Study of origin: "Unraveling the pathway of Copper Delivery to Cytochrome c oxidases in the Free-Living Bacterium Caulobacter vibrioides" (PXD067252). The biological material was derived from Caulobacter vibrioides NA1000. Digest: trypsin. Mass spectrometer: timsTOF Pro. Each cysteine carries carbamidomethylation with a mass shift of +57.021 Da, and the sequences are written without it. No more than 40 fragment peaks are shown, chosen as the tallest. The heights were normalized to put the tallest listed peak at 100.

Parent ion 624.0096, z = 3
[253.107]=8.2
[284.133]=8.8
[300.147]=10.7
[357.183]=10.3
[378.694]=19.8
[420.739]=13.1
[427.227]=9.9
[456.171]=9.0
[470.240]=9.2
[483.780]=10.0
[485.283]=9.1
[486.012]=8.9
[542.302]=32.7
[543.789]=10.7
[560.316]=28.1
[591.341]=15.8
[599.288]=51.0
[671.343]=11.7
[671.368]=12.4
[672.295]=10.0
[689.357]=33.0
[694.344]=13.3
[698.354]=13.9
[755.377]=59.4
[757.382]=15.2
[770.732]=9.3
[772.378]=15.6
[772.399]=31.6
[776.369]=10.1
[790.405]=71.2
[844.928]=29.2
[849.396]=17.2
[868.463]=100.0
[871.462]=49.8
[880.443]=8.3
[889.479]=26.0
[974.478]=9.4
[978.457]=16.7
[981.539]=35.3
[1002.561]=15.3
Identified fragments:
m/z 560.32: y6
m/z 689.36: y7 +E
m/z 790.41: y8 +T
m/z 889.48: y9 +V
m/z 1002.56: y10 +I
m/z 357.18: b3 +RAE
m/z 599.29: b5 +NQ
m/z 300.15: b5 2+
m/z 698.35: b6 +V
m/z 755.38: b7 +G
m/z 868.46: b8 +L
m/z 981.54: b9 +I
m/z 591.34: b11 2+ +VT
m/z 485.28: y5-H2O
m/z 542.30: y6-H2O
m/z 671.34: y7-H2O
m/z 772.40: y8-H2O
m/z 871.46: y9-H2O
Candidate: RAENQVGLIVTEGTGVAR
Confidence: high, 99%
Alternative assignments: none
Monoisotopic mass: 1869.0068 Da
Precursor mass error: +0.1 ppm
Intensity explained: 69%
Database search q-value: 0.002
Organism: Caulobacter vibrioides
Precursor neutral mass: 1869.007 Da